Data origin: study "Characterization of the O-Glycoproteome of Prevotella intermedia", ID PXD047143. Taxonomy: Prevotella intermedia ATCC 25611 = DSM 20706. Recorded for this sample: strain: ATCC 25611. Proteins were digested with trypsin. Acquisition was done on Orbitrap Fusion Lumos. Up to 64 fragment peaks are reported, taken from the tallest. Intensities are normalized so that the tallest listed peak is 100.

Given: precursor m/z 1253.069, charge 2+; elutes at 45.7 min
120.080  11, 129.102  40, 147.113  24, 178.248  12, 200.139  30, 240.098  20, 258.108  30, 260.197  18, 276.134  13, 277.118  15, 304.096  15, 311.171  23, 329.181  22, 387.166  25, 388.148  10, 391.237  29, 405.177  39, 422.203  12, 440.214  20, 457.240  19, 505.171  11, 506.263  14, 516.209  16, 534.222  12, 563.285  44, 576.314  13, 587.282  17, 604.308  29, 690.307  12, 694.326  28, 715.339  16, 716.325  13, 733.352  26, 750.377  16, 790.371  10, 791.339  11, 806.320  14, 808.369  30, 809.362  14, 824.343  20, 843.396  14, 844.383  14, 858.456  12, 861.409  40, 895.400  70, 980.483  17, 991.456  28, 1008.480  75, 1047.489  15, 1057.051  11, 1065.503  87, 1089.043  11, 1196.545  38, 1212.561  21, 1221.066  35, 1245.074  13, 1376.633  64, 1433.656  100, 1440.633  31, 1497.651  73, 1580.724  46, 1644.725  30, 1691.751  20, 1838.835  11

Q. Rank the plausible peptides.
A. AKEQFEQFGPM[Oxidation]MGLSNMGDMIK - high / AKEQFEQFGPMM[Oxidation]GLSNMGDMIK - very low
The site of the modification is ambiguous.

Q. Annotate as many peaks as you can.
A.
- y1, 147.11
- y2, 260.20
- y3, 391.24
- y4, 506.26
- y5, 563.29
- y6, 694.33
- y7, 808.37
- y8, 895.40
- y11, 1196.55
- y15, 1644.73
- b2, 200.14
- b3, 329.18
- b4, 457.24
- b5, 604.31
- b6, 733.35
- b7, 861.41
- b8, 1008.48
- b9, 1065.50
- b12, 1440.63
- b13, 1497.65
- y1-H2O, 129.10
- y7-NH3, 791.34
- y13-CH4SO, 1376.63
- y14-CH4SO, 1433.66
- y15-CH4SO, 1580.72
- b3-H2O, 311.17
- b4-NH3, 440.21
- b5-NH3, 587.28
- b6-H2O, 715.34
- b6-NH3, 716.33
- b7-H2O, 843.40
- b7-NH3, 844.38
- b8-NH3, 991.46
- b9-H2O, 1047.49
- a5, 576.31
- a8, 980.48
- parent-CH4SO++, 1221.07
- internal EQ-H2O, 240.10
- internal EQ, 258.11
- internal QF, 276.13
- internal FE, 277.12
- internal MGD, 304.10
- internal EQF-H2O, 387.17
- internal EQF, 405.18
- internal EQFE, 534.22
- immonium F, 120.08

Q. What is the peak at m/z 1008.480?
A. The m/z 1008.480 peak is b8, meaning the first 8 residues (AKEQFEQF), charge 1+.

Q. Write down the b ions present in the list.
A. b2, b3, b4, b5, b6, b7, b8, b9, b12 and b13.

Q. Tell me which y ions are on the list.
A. y1, y2, y3, y4, y5, y6, y7, y8, y11 and y15.